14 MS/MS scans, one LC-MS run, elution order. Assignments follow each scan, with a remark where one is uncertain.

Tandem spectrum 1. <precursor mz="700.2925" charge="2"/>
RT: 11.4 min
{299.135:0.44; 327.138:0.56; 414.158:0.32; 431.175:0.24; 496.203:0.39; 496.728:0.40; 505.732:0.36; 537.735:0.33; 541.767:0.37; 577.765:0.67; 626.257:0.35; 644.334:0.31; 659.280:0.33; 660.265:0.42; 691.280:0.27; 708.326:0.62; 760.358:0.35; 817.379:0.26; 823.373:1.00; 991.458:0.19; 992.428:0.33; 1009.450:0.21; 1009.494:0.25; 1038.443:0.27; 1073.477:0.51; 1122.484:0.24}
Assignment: YYSYDEEM[Oxidation]KR (90%)
Matched peaks:
- 823.373: y6
- 708.326: y5
- 327.138: b2
- 1073.477: y8
- 299.135: a2
- 414.158: b3
- 691.280: p-18(2+)

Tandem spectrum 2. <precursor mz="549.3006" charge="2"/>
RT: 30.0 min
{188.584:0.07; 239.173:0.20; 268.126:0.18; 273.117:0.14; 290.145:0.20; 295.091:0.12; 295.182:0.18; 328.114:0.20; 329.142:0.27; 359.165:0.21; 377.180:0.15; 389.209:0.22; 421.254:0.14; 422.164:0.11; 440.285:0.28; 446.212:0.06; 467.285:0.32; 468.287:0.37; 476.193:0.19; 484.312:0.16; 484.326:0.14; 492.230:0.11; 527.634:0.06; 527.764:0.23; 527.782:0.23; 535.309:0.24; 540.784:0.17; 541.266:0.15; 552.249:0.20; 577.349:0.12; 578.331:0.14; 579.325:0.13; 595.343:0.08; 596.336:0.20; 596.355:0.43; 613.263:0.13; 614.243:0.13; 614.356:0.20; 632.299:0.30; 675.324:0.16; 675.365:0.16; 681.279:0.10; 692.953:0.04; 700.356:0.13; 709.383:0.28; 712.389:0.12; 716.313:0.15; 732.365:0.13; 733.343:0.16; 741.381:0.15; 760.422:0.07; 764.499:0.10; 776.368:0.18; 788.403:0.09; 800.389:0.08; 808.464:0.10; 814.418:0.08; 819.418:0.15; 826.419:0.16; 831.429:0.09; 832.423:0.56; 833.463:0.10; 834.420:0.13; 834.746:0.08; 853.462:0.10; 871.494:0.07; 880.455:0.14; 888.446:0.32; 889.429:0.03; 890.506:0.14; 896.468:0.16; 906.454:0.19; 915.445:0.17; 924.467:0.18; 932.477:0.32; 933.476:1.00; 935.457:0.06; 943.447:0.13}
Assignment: no reliable match

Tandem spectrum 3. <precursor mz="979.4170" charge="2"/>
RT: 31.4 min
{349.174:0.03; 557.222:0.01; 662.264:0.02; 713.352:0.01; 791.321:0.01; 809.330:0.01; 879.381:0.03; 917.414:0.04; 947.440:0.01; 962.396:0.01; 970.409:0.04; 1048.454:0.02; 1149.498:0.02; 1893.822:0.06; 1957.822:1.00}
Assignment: AETGSESFTMGM[Oxidation]NHLSDK (85%)
Matched peaks:
- 1957.822: p
- 917.414: y8
- 970.409: p-18(2+)
- 879.381: y16(2+)
- 349.174: y3
- 1149.498: y10
- 1048.454: y9
- 662.264: b7
- 809.330: b8
- 557.222: b6-18
- 713.352: y6
- 791.321: b8-18

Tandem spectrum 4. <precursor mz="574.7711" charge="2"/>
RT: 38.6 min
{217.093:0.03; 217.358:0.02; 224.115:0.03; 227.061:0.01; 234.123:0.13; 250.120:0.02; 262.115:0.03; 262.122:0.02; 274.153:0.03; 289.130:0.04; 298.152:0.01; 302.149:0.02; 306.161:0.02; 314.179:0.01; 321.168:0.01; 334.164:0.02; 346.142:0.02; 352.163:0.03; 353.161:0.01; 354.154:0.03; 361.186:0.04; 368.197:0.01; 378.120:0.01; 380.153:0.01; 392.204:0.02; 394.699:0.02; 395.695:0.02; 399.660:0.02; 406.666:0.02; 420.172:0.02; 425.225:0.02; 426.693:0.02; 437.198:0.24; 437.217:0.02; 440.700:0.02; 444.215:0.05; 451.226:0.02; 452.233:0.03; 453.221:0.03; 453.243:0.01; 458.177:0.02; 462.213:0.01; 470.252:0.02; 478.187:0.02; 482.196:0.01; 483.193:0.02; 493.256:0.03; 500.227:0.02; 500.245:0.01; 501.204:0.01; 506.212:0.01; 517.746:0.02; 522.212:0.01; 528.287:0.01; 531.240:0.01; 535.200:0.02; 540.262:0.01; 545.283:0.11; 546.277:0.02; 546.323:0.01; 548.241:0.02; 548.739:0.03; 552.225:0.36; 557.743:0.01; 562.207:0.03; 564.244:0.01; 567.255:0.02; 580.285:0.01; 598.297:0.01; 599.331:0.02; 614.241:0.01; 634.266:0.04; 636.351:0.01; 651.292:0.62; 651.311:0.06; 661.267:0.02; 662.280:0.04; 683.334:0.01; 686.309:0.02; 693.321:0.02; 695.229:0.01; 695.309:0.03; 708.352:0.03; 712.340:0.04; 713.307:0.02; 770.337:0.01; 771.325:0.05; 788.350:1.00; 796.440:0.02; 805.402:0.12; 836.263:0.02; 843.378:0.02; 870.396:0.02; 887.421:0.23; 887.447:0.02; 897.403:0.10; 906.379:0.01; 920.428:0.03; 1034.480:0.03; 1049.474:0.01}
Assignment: NFVHVDMMR (99%)
Matched peaks:
- 788.350: y6
- 651.292: y5
- 552.225: y4
- 437.198: y3
- 887.421: y7
- 234.123: a2
- 444.215: y7(2+)
- 771.325: y6-17
- 289.130: y2-17
- 712.340: b6
- 634.266: y5-17
- 361.186: b3
- 695.309: b6-17
- 1034.480: y8
- 843.378: b7
- 346.142: internal VDM
- 535.200: y4-17
- 451.226: internal VHVD
- 306.161: y2
- 420.172: y3-17
- 517.746: y8(2+)
- 870.396: y7-17
- 580.285: b5-17
- 770.337: y6-18

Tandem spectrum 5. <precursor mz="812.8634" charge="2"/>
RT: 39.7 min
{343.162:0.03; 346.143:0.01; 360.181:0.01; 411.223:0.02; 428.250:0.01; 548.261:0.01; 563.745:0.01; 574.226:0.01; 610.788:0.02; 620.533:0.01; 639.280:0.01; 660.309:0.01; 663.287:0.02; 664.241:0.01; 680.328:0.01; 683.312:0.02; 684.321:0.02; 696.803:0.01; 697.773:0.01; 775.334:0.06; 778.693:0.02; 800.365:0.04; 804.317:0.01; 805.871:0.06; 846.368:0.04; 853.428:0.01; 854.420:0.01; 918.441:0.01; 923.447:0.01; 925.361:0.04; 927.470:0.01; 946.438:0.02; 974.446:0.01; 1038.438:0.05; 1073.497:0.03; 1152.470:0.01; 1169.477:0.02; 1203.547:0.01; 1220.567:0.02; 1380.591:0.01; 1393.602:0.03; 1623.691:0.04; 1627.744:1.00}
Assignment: VDQLMLDM[Oxidation]DGTENK (90%)
Matched peaks:
- 1038.438: y9
- 925.361: y8
- 343.162: b3
- 1393.602: y12-17
- 1169.477: y10
- 663.287: y6
- 1152.470: y10-17
- 974.446: y9-64
- 548.261: y5
- 696.803: y12-18(2+)

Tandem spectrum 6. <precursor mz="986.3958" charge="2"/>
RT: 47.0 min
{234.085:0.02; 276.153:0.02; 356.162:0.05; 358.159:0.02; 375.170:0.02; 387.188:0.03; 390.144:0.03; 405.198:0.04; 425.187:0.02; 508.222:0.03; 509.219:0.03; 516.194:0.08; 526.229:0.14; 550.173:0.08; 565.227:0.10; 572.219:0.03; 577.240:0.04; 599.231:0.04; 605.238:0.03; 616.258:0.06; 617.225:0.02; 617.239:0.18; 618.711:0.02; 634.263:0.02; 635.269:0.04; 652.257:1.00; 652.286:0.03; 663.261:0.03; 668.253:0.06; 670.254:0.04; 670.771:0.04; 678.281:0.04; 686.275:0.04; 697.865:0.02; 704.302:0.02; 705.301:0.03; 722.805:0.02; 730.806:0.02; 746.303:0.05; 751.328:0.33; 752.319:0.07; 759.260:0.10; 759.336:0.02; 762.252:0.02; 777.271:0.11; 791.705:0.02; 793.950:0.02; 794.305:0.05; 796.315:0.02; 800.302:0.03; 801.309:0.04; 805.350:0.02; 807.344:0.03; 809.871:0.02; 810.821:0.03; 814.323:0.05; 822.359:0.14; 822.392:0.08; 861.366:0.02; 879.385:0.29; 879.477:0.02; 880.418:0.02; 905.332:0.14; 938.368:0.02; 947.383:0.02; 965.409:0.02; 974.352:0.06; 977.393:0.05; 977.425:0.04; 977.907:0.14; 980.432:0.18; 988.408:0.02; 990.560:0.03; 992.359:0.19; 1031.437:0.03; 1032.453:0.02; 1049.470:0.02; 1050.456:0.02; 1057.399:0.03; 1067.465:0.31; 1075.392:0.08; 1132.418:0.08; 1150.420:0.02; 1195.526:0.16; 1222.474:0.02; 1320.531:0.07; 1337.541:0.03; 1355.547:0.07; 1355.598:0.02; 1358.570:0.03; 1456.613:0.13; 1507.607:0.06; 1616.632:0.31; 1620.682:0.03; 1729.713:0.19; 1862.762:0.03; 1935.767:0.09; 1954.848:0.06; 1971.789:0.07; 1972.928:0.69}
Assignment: [Gln->pyro-Glu]-QMLC[Carbamidomethyl]TC[Carbamidomethyl]QSTGAVSC[Carbamidomethyl]EEK (99%)
Matched peaks:
- 652.257: y5
- 751.328: y6
- 1616.632: y14
- 1067.465: y10
- 879.385: y8
- 992.359: b8
- 1729.713: y15
- 980.432: y9
- 617.239: b5
- 1195.526: y11
- 905.332: b7
- 822.359: y7
- 1456.613: y13
- 777.271: b6
- 759.260: b6-18
- 565.227: y4
- 1075.392: b9-18
- 1132.418: b10-18
- 550.173: internal C[Carbamidomethyl]TC[Carbamidomethyl]Q
- 516.194: b4
- 1355.547: y12
- 1971.789: p
- 1320.531: b12
- 974.352: b8-18
- 356.162: b3
- 977.393: p-18(2+)
- 678.281: y12(2+)
- 599.231: b5-18
- 405.198: y3
- 1337.541: y12-18
- 390.144: internal TC[Carbamidomethyl]Q
- 387.188: y3-18
- 800.302: y14-17(2+)
- 375.170: internal LC[Carbamidomethyl]T
- 861.366: y8-18
- 276.153: y2
- 1150.420: b10

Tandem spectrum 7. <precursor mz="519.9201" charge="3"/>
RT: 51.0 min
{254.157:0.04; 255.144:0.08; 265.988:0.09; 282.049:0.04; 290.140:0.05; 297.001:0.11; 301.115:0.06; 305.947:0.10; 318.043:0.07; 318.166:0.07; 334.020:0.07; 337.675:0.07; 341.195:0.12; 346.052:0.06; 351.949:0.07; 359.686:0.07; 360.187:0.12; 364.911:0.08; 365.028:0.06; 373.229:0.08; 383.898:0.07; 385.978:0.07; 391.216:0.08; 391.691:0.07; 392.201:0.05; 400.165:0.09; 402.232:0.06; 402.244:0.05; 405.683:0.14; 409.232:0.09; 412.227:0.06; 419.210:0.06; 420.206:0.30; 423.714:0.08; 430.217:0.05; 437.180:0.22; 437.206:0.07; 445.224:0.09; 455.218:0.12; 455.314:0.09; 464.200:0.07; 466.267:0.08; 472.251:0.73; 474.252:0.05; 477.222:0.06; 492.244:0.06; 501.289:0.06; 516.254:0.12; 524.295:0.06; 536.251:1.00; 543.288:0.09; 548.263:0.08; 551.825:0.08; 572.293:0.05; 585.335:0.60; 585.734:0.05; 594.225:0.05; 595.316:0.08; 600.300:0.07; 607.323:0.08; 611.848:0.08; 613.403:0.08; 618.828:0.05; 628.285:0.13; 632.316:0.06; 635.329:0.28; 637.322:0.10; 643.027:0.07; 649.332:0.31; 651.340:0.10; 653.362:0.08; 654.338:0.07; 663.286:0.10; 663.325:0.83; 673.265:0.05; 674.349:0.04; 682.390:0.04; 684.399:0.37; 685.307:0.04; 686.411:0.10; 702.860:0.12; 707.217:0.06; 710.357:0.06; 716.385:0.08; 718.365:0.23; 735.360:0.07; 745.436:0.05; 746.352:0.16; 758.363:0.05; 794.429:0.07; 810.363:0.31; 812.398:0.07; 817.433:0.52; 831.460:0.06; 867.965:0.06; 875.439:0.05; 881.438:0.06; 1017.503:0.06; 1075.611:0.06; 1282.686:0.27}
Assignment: FDRPFM[Oxidation]VIVM[Oxidation]DR (99%)
Matched peaks:
- 536.251: y4
- 663.325: b5
- 472.251: y4-64
- 585.335: y5-64
- 649.332: y5
- 810.363: b6
- 635.329: a5
- 437.180: y3
- 405.683: b6(2+)
- 516.254: b4
- 455.218: b7(2+)
- 548.263: internal RPFM[Oxidation]
- 391.216: a3
- 419.210: b3
- 632.316: y5-17

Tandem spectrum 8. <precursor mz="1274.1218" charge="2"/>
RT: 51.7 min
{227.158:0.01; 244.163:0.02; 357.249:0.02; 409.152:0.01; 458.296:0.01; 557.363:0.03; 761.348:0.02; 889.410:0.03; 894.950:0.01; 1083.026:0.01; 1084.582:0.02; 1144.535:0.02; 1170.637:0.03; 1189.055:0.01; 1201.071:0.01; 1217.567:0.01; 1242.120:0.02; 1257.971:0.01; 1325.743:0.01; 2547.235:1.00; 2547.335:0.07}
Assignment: AVSQM[Oxidation]VEQM[Oxidation]NQVSPQATEVTLPK (90%)
Matched peaks:
- 2547.235: p
- 557.363: y5
- 1170.637: y11
- 889.410: b8
- 357.249: y3
- 761.348: b7
- 1242.120: p-64(2+)
- 244.163: y2
- 458.296: y4
- 1189.055: y21(2+)

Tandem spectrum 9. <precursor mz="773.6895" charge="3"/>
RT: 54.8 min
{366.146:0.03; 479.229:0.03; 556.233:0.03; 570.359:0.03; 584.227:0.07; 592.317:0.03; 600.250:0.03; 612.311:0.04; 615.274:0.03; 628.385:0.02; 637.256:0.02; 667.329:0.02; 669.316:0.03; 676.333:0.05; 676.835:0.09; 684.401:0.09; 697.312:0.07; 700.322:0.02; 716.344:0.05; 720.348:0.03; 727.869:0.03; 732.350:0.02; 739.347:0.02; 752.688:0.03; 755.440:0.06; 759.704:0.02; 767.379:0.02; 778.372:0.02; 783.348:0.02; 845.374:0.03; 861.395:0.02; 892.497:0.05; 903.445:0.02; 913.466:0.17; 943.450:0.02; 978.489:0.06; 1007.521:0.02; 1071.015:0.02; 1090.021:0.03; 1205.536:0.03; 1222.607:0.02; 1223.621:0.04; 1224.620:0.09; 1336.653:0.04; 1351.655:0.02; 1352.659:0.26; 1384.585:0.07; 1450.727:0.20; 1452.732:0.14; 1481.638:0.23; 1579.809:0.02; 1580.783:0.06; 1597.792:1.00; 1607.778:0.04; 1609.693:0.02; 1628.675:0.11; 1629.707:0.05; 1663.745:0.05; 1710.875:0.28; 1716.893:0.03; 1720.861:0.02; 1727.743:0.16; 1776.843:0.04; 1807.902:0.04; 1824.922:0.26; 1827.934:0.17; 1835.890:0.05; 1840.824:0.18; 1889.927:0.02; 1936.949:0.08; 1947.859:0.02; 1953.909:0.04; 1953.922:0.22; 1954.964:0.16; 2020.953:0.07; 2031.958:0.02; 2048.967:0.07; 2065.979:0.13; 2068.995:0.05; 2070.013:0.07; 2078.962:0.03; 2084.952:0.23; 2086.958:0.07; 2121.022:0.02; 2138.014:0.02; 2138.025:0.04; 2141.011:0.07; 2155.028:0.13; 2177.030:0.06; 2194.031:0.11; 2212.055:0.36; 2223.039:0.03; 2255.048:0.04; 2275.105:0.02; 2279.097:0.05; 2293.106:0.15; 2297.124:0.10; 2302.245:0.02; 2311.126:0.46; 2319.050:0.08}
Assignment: AYMLLVM[Oxidation]PHEGSSLHDMESR (90%)
Matched peaks:
- 2084.952: y18
- 1481.638: y13
- 1953.922: y17
- 1840.824: y16
- 1727.743: y15
- 1628.675: y14
- 2319.050: p
- 2020.953: y18-64
- 1384.585: y12
- 1663.745: y15-64
- 479.229: b4
- 592.317: b5
- 366.146: b3
- 637.256: y5

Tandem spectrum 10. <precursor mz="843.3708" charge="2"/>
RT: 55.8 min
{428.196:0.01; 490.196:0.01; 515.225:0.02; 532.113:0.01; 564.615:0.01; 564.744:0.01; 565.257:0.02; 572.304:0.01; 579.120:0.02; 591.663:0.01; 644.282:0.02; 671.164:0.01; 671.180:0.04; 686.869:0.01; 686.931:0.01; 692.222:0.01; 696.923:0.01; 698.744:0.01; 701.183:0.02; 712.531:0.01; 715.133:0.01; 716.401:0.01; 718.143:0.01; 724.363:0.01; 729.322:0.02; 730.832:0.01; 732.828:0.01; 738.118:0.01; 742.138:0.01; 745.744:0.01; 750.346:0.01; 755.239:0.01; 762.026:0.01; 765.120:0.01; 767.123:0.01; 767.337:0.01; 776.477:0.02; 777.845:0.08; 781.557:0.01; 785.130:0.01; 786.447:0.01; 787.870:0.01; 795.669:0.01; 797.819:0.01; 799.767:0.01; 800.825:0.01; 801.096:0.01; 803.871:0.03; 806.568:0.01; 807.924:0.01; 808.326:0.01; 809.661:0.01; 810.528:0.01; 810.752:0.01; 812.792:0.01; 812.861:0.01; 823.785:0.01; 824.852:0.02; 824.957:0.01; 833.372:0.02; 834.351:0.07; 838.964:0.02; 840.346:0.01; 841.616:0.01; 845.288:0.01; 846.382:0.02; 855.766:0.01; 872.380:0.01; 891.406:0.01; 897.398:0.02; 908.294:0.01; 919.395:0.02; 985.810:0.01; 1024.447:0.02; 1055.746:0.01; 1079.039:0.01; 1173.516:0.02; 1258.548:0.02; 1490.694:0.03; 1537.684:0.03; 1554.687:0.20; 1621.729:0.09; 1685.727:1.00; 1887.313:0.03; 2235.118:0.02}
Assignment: MPQASFQEMAGM[Oxidation]VDK (80%) or MPQASFQEM[Oxidation]AGMVDK (20%)
Matched peaks under the best match:
- 1685.727: p
- 1554.687: y14
- 777.845: y14(2+)
- 834.351: p-18(2+)
- 1537.684: y14-17
- 1490.694: y14-64
- 644.282: b6-18
- 515.225: b5
- 919.395: b8
- 1024.447: y9
- 1258.548: y11
- 729.322: y13(2+)
- 565.257: y5
- 572.304: y6-64
- 767.337: y7
- 428.196: b4

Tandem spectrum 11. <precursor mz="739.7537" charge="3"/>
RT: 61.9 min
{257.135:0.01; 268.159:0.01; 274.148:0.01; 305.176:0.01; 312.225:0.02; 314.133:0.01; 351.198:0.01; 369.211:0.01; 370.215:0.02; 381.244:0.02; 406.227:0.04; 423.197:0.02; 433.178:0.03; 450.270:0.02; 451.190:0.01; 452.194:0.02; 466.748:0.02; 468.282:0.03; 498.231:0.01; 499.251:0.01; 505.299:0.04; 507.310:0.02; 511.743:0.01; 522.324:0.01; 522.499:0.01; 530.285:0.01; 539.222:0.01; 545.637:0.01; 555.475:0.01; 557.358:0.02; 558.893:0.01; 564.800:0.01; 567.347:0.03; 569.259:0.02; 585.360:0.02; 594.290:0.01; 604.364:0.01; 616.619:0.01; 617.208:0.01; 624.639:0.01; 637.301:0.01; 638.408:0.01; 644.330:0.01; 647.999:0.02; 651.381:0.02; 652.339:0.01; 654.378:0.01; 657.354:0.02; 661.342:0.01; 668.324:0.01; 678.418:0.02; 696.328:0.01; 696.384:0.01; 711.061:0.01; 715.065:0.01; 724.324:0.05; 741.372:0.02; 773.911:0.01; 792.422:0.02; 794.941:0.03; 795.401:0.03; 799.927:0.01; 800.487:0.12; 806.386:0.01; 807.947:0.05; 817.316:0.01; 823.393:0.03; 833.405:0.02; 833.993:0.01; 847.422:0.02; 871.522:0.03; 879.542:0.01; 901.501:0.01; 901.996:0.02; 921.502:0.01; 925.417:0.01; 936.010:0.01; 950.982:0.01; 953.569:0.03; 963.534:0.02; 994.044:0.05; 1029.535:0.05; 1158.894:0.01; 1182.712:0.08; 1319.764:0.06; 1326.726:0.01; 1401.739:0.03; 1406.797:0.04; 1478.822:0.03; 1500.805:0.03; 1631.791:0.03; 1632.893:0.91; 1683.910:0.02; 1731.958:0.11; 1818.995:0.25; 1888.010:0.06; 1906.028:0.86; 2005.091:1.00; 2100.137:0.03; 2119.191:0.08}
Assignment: VLVSSVPESHPLTAPVVVTTGK (99%)
Matched peaks:
- 2005.091: y20
- 1632.893: y16
- 1906.028: y19
- 1818.995: y18
- 800.487: y8
- 1731.958: y17
- 1182.712: y12
- 1319.764: y13
- 1888.010: y19-18
- 994.044: y20-18(2+)
- 807.947: y16-18(2+)
- 406.227: y4
- 1406.797: y14
- 505.299: y5
- 871.522: y9
- 567.347: b6-18
- 468.282: b5-18
- 312.225: b3
- 585.360: b6
- 651.381: y13-18(2+)
- 381.244: b4-18
- 451.190: internal PESH
- 314.133: internal PES
- 604.364: y6
- 369.211: internal TAPV

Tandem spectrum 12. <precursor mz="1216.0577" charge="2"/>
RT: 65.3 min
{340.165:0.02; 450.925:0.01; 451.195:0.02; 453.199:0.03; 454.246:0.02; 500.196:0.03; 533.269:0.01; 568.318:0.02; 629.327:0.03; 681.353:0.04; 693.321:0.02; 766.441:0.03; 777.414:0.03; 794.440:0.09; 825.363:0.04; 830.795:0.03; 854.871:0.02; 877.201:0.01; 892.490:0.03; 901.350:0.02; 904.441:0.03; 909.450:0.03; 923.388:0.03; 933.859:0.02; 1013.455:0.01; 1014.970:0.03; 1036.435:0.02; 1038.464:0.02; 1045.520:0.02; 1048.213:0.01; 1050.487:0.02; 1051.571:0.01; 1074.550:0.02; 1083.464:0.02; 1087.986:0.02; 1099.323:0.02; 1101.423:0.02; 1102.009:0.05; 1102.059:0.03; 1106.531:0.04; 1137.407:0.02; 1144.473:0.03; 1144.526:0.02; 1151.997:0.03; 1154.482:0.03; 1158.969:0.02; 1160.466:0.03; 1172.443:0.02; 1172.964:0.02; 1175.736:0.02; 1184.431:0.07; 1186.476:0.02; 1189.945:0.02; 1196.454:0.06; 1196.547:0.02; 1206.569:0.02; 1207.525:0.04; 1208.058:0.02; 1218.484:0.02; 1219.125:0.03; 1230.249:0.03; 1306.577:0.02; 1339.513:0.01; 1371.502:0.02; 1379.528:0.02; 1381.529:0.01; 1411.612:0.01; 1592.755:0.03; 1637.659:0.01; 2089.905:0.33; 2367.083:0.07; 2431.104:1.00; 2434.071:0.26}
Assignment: DILPQNLPEEQANEM[Oxidation]ELGC[Carbamidomethyl]SK (90%)
Matched peaks:
- 2431.104: p
- 2089.905: y18
- 794.440: b7
- 1102.009: y19(2+)
- 1207.525: p-17(2+)
- 681.353: b6
- 1154.482: y10
- 766.441: a7
- 777.414: b7-17
- 451.195: y4
- 693.321: y6
- 1637.659: y14

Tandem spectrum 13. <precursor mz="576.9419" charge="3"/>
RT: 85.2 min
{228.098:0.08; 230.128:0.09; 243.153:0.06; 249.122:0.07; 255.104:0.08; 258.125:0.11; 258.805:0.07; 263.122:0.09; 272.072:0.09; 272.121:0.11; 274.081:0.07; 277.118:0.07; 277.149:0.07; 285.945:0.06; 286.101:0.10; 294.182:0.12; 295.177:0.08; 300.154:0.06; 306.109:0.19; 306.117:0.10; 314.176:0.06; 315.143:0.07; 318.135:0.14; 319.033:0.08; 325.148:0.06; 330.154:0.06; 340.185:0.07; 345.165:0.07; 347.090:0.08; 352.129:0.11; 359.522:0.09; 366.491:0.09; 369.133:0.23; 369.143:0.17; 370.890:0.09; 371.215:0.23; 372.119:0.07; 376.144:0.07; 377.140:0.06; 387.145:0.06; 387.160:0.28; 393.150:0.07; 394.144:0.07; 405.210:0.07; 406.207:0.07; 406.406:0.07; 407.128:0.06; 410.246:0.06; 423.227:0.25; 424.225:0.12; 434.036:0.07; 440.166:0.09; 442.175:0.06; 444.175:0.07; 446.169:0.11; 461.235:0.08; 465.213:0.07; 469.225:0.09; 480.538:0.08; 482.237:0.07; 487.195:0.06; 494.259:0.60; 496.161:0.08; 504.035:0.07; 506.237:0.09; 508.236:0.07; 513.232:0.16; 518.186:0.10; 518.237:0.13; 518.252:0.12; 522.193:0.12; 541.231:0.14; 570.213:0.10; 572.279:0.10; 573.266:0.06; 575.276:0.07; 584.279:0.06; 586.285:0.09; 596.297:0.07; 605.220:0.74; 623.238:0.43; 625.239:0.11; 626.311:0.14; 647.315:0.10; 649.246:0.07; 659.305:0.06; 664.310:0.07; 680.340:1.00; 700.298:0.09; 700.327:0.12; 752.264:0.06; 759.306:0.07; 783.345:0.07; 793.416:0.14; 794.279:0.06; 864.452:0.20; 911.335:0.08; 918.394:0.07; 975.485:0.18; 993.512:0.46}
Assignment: M[Oxidation]ASSETIEAIWAEFK (99%)
Matched peaks:
- 680.340: y5
- 605.220: b6-18
- 494.259: y4
- 993.512: y8
- 623.238: b6
- 423.227: y3
- 864.452: y7
- 306.109: b3
- 975.485: y8-18
- 793.416: y6
- 294.182: y2
- 522.193: b5
- 424.225: y7-17(2+)
- 405.210: y3-18
- 277.149: y2-17
- 918.394: b9-18
- 393.150: b4

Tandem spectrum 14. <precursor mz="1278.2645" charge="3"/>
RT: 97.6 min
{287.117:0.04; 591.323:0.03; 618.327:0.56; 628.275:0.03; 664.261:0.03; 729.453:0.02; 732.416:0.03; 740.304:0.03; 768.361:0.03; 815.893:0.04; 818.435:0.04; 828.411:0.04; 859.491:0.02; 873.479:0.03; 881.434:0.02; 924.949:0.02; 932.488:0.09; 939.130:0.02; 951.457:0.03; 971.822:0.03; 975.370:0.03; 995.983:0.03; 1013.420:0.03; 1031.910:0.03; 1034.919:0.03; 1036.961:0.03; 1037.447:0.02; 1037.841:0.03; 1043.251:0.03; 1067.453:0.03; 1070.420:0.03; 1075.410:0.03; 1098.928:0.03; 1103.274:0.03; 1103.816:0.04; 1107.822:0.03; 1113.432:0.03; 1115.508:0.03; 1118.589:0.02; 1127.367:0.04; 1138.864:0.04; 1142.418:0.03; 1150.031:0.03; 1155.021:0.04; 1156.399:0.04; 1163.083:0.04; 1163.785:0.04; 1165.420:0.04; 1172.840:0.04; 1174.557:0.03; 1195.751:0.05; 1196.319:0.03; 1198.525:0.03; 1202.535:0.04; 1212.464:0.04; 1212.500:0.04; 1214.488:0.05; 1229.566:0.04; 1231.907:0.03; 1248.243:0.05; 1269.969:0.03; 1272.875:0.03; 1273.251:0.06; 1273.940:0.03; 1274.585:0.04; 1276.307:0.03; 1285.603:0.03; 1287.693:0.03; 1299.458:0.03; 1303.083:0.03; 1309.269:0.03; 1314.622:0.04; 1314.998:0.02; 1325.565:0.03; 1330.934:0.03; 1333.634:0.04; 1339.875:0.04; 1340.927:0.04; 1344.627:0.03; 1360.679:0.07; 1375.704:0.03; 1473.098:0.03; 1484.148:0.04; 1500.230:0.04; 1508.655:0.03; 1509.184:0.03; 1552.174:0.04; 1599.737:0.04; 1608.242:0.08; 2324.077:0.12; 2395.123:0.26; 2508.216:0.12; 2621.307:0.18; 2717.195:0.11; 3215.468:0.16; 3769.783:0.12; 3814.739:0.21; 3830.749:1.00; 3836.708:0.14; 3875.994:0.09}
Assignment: GSDNDASM[Oxidation]TAFVLIAM[Oxidation]QEASLLC[Carbamidomethyl]EQSVNSLPGSMVK (90%)
Matched peaks:
- 618.327: y6
- 2395.123: y22
- 2621.307: y24
- 3215.468: b30
- 2508.216: y23
- 2324.077: y21
- 932.488: y9
- 1360.679: y25(2+)
- 818.435: y8
- 1212.500: b12
- 815.893: y15-18(2+)
- 768.361: y14(2+)
- 1113.432: b11
- 1375.704: y13
- 1325.565: b13
- 881.434: y16(2+)
- 924.949: y17(2+)
- 1118.589: y11

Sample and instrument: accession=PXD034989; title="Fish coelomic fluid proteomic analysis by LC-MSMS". Enzyme: trypsin. Instrument used: timsTOF Pro.